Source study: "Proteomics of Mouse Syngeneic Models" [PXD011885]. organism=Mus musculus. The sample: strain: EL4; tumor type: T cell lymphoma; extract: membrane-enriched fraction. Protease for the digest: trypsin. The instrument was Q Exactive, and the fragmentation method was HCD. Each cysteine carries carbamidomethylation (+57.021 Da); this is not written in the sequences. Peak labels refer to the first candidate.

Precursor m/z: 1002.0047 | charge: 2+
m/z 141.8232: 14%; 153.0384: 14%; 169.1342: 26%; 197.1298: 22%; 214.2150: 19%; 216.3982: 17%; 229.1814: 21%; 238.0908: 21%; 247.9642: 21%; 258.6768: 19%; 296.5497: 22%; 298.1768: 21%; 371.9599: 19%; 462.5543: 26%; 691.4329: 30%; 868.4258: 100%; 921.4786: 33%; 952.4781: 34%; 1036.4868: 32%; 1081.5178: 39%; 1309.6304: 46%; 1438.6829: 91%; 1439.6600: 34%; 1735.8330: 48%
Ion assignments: 921.4786 y(8) | 1081.5178 y(9) +C | 1309.6304 y(11) +DI | 1438.6829 y(12) +E | 1735.8330 y(15) +PSI | 868.4258 y(15)²⁺ | 952.4781 y(17)²⁺ +PA | 197.1298 b(2) +VP | 169.1342 a(2) | 298.1768 PSI internal
Likeliest peptide: VPAPSIEDICSVLSTVCR, probability 90%
Modifications: only the fixed ones | Chemical formula: C84H143N23O29S2 | Calculated mass: 2001.9863 Da | Matched intensity: 60% | Bonds covered: 7 of 17 | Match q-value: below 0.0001 | Protein match: Replication factor C subunit 3 (Rfc3, Q8R323) | Location: 184-201 | Organism: Mus musculus | Precursor neutral mass: 2001.995 Da | Order not shown by the fragments: P4-I6, D8-I9, S11-R18